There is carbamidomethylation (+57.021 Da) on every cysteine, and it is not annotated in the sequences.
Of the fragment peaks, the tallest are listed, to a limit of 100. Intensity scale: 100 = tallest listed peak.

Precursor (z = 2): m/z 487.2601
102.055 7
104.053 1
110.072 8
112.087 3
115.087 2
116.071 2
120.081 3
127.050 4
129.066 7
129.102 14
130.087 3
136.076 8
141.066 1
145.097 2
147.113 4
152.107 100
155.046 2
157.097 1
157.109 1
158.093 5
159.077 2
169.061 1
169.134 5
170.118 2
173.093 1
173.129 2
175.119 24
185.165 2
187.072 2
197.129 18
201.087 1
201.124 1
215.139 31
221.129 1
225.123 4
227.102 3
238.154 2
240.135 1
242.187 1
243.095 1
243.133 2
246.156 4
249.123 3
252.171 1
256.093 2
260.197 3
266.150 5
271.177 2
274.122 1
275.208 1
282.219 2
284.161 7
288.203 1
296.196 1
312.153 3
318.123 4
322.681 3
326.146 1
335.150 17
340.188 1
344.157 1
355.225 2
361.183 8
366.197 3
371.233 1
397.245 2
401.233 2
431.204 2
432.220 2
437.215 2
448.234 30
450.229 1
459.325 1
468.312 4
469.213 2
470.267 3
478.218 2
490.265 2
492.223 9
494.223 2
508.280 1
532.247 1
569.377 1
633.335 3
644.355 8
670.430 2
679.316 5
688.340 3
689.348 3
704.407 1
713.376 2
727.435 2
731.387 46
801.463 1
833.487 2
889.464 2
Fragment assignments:
y1: 175.119
y2: 335.150
y3: 448.234
y4: 644.355
y4^2: 322.681
y5: 731.387
y5^2: 366.197
b2: 243.133
y1-H2O: 157.109
y1-NH3: 158.093
y2-NH3: 318.123
y3-NH3: 431.204
y5-H2O: 713.376
b2-H2O: 225.123
b3-H2O: 312.153
b4-H2O: 508.280
a1: 102.055
a2: 215.139
int. ISK(+68.03): 397.245
Imm-R-NH3: 112.087
Candidate: EISK(+68.03)LCR, probability 99%
Modifications: crotonylation on K4 | Chemical formula: C41H72N12O13S | Theoretical neutral mass: 972.5063 Da | Error: -0.6 ppm | Share of listed intensity explained: 39% | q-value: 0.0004 | Protein match: Lon protease (lon, P0A9M0) | Residues: 547-553 | Protein's organism: Escherichia coli | Observed mass: 972.506 Da | Order not fixed by the main ion series: E1-I2

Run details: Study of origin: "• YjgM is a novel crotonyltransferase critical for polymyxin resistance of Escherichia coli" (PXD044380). The origin of the sample is Escherichia coli. Experimental condition: material: whole-cell protein; genotype: wild type; extract: crotonyl-lysine peptide enrichment. The sample was digested using trypsin. Which instrument and fragmentation? Q Exactive and HCD.